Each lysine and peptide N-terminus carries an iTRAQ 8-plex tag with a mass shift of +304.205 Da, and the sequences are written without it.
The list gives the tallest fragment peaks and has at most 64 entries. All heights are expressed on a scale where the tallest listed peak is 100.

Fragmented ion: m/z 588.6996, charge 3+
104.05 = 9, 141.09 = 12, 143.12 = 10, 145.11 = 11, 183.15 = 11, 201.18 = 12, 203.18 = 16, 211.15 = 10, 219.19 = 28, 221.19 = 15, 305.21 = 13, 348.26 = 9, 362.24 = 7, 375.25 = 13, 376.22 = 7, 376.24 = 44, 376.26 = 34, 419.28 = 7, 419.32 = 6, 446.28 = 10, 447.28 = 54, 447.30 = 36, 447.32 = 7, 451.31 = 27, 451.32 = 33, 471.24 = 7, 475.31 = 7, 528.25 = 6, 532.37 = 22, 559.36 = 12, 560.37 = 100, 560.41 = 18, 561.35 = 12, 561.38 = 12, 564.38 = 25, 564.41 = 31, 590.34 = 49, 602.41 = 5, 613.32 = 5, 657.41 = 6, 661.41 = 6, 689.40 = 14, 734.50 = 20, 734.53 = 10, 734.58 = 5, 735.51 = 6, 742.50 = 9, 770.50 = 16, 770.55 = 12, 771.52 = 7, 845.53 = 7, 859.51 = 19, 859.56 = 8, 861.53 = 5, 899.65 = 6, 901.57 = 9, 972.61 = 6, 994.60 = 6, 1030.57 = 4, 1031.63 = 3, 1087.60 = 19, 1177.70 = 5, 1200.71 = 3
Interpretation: AAIPLMEGLIK, very strong, 99%
Modifications: only the fixed ones
Elemental formula: C67[13C]14H142N18[15N]2O20S
Calculated mass: 1763.0840 Da
Explained intensity: 45%
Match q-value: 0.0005
Species: Thermococcus eurythermalis
Observed mass: 1763.077 Da
Peak annotations: 104.05 (immonium M) | 305.21 (intact tag) | 348.26 (a1) | 376.26 (b1) | 419.28 (a2) | 447.28 (b2) | 451.32 (y1) | 528.25 (internal-PLMEG) | 532.37 (a3) | 560.37 (b3) | 561.38 (b3 isotope) | 564.41 (y2) | 657.41 (b4) | 734.50 (y4) | 735.51 (y4 isotope) | 742.50 (a5) | 770.50 (b5) | 845.53 (y5-H2O) | 901.57 (b6) | 994.60 (y6) | 1030.57 (b7) | 1087.60 (b8) | 1200.71 (b9)

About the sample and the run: Species of origin: Thermococcus eurythermalis. Sample conditions: strain: A501; material: cells; medium: Thermococcales rich medium; time: mid-exponential phase; mixed conditions: pH 4, pH 7 (control), pH 9; genome: CP008887-CP008888. The peptides result from digestion with trypsin. MS instrument: TripleTOF 5600.